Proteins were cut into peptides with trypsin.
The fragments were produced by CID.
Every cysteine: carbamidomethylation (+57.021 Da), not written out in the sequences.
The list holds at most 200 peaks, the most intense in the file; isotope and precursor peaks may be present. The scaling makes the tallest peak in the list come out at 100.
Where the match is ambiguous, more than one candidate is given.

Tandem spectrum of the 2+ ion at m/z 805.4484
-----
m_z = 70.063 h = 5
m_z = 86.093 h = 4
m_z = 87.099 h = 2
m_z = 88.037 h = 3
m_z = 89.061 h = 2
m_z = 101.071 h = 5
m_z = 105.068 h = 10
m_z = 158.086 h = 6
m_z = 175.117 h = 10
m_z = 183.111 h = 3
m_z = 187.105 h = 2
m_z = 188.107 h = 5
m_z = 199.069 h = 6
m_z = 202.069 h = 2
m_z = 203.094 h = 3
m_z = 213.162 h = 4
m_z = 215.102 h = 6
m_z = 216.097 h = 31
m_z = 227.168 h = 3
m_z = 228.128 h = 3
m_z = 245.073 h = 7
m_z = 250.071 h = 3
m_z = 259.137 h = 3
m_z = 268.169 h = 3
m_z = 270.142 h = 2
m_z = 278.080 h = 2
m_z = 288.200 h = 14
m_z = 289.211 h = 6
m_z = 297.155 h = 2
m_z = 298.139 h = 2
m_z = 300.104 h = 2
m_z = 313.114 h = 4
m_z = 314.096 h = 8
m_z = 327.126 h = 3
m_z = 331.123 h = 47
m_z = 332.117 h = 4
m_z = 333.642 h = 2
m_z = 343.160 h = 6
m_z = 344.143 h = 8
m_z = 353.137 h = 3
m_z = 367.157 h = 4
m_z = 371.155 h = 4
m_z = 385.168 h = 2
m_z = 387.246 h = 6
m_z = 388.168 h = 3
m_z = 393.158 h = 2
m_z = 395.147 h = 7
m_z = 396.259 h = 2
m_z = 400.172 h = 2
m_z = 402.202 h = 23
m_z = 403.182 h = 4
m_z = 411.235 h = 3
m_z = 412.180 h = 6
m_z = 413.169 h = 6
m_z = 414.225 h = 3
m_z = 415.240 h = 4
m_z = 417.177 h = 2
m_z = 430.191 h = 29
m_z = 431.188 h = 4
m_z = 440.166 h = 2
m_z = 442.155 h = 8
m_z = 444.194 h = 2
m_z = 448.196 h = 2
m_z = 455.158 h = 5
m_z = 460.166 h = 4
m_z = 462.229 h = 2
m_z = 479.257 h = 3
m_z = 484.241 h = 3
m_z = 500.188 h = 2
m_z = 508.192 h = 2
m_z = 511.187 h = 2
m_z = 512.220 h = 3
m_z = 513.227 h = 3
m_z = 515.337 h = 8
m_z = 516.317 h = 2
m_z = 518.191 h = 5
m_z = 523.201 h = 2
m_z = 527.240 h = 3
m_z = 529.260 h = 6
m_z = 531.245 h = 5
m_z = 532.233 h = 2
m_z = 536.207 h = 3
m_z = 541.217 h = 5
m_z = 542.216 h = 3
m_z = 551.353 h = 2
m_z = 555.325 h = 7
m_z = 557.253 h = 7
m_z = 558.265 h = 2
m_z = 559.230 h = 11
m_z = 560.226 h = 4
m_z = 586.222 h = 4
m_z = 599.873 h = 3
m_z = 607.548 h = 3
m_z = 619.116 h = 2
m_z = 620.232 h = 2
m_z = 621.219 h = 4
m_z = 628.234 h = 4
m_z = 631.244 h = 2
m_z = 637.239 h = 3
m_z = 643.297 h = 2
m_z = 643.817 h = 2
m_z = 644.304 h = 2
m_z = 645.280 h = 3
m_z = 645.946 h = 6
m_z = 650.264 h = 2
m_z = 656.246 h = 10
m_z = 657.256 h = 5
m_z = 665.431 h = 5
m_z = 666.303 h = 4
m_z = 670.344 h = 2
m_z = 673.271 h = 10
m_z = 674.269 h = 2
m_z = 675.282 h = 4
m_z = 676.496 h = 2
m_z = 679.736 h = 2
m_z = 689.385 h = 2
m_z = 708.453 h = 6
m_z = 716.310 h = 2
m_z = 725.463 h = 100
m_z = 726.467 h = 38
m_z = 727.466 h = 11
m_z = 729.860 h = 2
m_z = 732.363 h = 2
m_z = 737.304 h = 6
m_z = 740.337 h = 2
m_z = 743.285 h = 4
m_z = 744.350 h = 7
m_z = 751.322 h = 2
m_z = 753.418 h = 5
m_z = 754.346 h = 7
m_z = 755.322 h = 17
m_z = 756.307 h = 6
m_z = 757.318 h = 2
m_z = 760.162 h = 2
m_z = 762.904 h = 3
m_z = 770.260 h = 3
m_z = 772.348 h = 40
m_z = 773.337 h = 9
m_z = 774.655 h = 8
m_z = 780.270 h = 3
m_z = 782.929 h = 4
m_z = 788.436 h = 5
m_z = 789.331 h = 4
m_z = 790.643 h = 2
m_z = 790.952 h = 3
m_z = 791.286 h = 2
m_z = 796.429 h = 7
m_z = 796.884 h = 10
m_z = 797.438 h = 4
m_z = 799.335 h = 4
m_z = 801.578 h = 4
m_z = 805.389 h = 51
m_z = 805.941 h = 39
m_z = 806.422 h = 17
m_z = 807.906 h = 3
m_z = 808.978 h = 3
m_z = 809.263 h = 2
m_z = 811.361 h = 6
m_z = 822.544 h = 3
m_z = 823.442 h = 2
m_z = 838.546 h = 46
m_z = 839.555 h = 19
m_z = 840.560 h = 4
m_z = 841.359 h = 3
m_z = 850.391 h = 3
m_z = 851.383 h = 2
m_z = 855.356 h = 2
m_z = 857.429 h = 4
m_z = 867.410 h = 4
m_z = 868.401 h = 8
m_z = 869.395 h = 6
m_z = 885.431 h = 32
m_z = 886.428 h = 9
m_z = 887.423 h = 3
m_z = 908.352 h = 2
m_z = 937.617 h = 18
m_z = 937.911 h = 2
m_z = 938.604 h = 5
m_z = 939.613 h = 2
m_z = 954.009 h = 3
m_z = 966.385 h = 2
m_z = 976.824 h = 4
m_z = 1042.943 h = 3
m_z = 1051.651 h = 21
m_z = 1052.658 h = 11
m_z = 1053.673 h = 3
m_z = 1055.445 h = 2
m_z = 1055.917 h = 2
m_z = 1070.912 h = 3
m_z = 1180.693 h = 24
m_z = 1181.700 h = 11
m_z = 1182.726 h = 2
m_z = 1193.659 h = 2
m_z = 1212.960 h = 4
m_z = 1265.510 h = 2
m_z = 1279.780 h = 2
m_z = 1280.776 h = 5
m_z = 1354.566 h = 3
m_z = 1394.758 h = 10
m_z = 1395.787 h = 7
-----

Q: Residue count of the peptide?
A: 14 residues long.

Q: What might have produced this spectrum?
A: SQDVENVIPIQVLR
Est. probability: 0.99

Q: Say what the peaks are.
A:
mz,ion
70.063,imm P
101.071,imm Q
175.117,y1
187.105,internal DV-CO
188.107,a2
199.069,b2-NH3
215.102,internal DV
216.097,b2
288.200,y2
313.114,b3-H2O
314.096,b3-NH3
331.123,b3
343.160,internal QDV
344.143,internal DVE
412.180,b4-H2O
413.169,b4-NH3
430.191,b4
515.337,y4
541.217,b5-H2O
542.216,b5-H2O+i
551.353,internal PIQVL
559.230,b5
645.280,a6
656.246,b6-NH3
657.256,b6-NH3+i
673.271,b6
674.269,b6+i
689.385,y12-NH3^2
708.453,y6-NH3
725.463,y6
726.467,y6+i
727.466,y6+2i
744.350,a7
753.418,y13-NH3^2
754.346,b7-H2O
755.322,b7-NH3
772.348,b7
796.429,prec-H2O^2
838.546,y7
839.555,y7+i
840.560,y7+2i
857.429,a8
867.410,b8-H2O
868.401,b8-NH3
885.431,b8
886.428,b8+i
887.423,b8+2i
937.617,y8
1051.651,y9
1052.658,y9+i
1180.693,y10
1181.700,y10+i
1279.780,y11

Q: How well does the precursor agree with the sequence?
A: The expected m/z is 805.4490, making the error -0.8 ppm.

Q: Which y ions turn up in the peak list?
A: y1, y2, y4, y6, y7, y8, y9, y10 and y11.

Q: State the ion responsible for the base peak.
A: The ion observed at m/z 725.463 is y6. It represents the last 6 residues (PIQVLR), charge 1+.

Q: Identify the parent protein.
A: Cytochrome B (petA, I3R7V4), residues 188 to 201.